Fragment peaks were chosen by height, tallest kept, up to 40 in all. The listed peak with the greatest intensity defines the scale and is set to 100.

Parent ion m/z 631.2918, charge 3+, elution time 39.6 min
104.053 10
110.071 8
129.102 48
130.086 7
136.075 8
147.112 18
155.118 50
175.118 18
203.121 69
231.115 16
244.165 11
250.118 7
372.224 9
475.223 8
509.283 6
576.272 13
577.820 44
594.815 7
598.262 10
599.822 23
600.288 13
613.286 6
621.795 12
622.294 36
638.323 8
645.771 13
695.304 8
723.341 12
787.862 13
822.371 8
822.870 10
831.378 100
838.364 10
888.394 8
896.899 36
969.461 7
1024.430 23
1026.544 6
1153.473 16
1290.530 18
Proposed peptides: {"VMSGKVHEGEDFTNADR": 0.99}
Formula: C78H122N24O29S
Calculated mass: 1890.8530 Da
Mass error: +0.3 ppm
Explained intensity: 56%
Peak annotations: y15++ 831.38, a2 203.12, y16++ 896.90, y9 1024.43, y1 175.12, y11 1290.53, y10 1153.47, b2 231.12, y14++ 787.86, y5 576.27, y11++ 645.77, y6 723.34, y15-NH3++ 822.87, y7 838.36, immonium M 104.05, internal-SGKV 372.22, y4 475.22, immonium H 110.07, y12++ 695.30, y15-H2O++ 822.37

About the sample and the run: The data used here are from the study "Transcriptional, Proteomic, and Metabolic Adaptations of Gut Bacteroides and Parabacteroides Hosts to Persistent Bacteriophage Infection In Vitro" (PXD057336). For digestion, trypsin was used. How were the spectra acquired? On Orbitrap Exploris 480, using HCD.